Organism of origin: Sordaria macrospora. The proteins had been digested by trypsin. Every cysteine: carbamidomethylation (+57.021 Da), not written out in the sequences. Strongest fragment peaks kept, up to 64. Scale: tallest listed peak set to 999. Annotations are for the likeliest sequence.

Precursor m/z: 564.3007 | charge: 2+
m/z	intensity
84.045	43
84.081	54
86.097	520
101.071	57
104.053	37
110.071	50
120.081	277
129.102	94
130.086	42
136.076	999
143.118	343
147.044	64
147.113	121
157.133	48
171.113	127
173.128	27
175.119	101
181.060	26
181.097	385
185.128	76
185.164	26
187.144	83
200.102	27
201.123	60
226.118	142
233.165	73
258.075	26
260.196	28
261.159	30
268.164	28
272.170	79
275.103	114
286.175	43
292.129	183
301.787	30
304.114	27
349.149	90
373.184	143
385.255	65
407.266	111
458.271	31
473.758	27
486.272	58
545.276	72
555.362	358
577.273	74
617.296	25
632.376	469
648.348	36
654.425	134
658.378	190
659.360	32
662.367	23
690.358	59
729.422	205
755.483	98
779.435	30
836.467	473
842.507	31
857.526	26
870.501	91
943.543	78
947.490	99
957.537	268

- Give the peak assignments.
  136.076  imm(Y)
86.097  imm(L/I)
836.467  y7
632.376  y5
120.081  imm(F)
292.129  b2
373.184  int. FPQ
226.118  int. PQ
147.113  y1
275.103  b2-NH3
407.266  y3
947.490  y8-NH3
129.102  y1-H2O
349.149  b3
233.165  int. FI-CO
486.272  int. PQFI
101.071  imm(Q)
84.081  imm(K-NH3)
84.045  imm(Q-NH3)
130.086  y1-NH3
261.159  int. FI
268.164  y4²⁺
260.196  y2

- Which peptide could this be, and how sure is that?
  YQGFPQFIK
Reliability: confident
Close rivals: none
Likely also present: GISDTVGLLPR, charge 2, m/z 564.32; its peaks: b2 171.113, y1 175.119, y2 272.170, y3 385.255, y5 555.362, y6 654.425, y8 870.501, y9 957.537